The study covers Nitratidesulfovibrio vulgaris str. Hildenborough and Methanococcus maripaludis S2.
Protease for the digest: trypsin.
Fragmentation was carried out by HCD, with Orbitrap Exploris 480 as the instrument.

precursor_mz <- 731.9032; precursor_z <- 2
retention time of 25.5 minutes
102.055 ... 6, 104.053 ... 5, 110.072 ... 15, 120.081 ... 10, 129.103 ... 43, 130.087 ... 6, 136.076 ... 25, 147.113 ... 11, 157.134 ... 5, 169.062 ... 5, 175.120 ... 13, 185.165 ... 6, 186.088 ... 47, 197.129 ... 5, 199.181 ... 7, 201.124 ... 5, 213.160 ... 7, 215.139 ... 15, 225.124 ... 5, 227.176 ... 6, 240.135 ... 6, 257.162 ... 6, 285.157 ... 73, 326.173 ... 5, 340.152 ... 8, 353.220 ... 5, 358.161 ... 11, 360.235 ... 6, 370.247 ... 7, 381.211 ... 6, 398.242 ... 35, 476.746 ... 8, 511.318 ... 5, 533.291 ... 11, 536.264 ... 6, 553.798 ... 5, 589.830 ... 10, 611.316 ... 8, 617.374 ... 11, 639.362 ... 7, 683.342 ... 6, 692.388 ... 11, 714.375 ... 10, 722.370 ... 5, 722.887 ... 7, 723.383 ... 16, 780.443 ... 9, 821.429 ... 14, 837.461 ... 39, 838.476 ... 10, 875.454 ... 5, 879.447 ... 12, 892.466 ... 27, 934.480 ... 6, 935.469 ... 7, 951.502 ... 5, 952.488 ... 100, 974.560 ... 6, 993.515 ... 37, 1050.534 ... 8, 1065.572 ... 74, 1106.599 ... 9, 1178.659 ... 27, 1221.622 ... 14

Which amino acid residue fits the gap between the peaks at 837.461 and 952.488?
Between the peaks lies a gap of 115.027, matching asparagine (N) with deamidation, for which the residue mass is 115.027.

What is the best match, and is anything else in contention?
ANVLIN[Deamidated]GYGSIGKR - confident

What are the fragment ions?
| m/z | ion |
|---|---|
| 136.076 | Y immonium |
| 169.062 | b2-NH3 |
| 175.120 | y1 |
| 185.165 | internal VL-CO |
| 186.088 | b2 |
| 199.181 | internal LI-CO |
| 201.124 | internal SI |
| 213.160 | internal VL |
| 227.176 | internal LI |
| 257.162 | a3 |
| 285.157 | b3 |
| 360.235 | y3 |
| 370.247 | a4 |
| 381.211 | b4-NH3 |
| 398.242 | b4 |
| 476.746 | y9²⁺ |
| 511.318 | b5 |
| 533.291 | y10²⁺ |
| 589.830 | y11²⁺ |
| 617.374 | y6 |
| 639.362 | y12²⁺ |
| 723.383 | prec-NH3²⁺ |
| 780.443 | y7 |
| 837.461 | y8 |
| 934.480 | y9-H2O |
| 935.469 | y9-NH3 |
| 952.488 | y9 |
| 1065.572 | y10 |
| 1178.659 | y11 |

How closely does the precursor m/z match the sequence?
From the calculated m/z, 731.9043, an error of -1.5 ppm follows.

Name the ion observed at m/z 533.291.
You are looking at y10²⁺ at m/z 533.291, which corresponds to the last 10 residues (INGYGSIGKR), charge 2+.

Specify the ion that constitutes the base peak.
That peak, m/z 952.488, is y9: the last 9 residues (NGYGSIGKR), charge 1+.